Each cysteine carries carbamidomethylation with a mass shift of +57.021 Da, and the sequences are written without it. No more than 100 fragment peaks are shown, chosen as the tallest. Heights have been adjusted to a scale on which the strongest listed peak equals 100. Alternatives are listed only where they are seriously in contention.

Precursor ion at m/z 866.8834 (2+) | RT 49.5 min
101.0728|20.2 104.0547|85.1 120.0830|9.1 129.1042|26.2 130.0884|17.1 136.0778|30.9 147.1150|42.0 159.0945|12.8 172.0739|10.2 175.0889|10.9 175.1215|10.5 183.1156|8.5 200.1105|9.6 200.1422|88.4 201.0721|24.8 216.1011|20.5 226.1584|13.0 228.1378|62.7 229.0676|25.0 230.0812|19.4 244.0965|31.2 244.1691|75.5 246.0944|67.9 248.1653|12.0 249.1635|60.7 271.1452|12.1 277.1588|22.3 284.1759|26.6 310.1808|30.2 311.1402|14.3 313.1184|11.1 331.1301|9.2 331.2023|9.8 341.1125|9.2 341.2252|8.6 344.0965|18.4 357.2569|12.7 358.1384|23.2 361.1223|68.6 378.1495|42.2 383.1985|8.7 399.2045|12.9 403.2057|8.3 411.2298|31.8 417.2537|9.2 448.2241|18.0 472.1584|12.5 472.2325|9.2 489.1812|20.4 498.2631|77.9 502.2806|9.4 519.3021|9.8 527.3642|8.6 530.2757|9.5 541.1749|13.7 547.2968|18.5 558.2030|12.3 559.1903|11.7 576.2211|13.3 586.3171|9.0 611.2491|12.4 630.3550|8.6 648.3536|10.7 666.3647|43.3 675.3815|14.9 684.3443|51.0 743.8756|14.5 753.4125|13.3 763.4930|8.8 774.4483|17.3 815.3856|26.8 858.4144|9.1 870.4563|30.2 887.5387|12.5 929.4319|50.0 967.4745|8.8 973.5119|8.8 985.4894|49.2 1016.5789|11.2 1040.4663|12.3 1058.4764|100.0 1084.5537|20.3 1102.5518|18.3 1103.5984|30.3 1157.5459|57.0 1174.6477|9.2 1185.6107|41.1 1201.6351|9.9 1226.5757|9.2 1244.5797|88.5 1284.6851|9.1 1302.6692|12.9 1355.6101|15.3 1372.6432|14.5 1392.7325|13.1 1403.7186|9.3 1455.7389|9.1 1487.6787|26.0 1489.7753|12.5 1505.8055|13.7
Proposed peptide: MNDQSVENMWSTYK (confidence 99%)
Modifications: none
Molecular formula: C73H109N19O26S2
Monoisotopic mass: 1731.7233 Da
Matched intensity: 50%
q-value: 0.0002
Neutral mass: 1731.752 Da
Explained peaks: 101.0728 = imm(Q); 104.0547 = imm(M); 129.1042 = y1-H2O; 130.0884 = y1-NH3; 136.0778 = imm(Y); 147.1150 = y1; 159.0945 = imm(W); 216.1011 = internal QS; 229.0676 = b2-NH3; 230.0812 = internal ND; 244.0965 = internal DQ; 246.0944 = b2; 310.1808 = y2; 313.1184 = internal DQS-H2O; 331.1301 = internal DQS; 344.0965 = b3-NH3; 358.1384 = internal NDQ; 361.1223 = b3; 411.2298 = y3; 472.1584 = b4-NH3; 489.1812 = b4; 498.2631 = y4; 558.2030 = b5-H2O; 559.1903 = b5-NH3; 576.2211 = b5; 684.3443 = y5; 815.3856 = y6; 929.4319 = y7; 1040.4663 = y8-H2O; 1058.4764 = y8; 1157.5459 = y9; 1226.5757 = y10-H2O; 1244.5797 = y10; 1355.6101 = y11-NH3; 1372.6432 = y11; 1487.6787 = y12
Another precursor seems to contribute: NILDEENAAHVGIIPK (2+, m/z 866.98): 228.1378 = b2; 244.1691 = y2; 341.2252 = b3; 357.2569 = y3; 527.3642 = y5; 763.4930 = y7; 1392.7325 = y13

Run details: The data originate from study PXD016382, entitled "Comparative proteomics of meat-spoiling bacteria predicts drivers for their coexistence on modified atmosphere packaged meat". Recorded for this sample: material: bacterial cells; medium: meat simulation medium; time: exponential growth phase. Proteolysis was carried out with trypsin. The mass spectrometer used was Q Exactive HF-X, with HCD as the fragmentation method.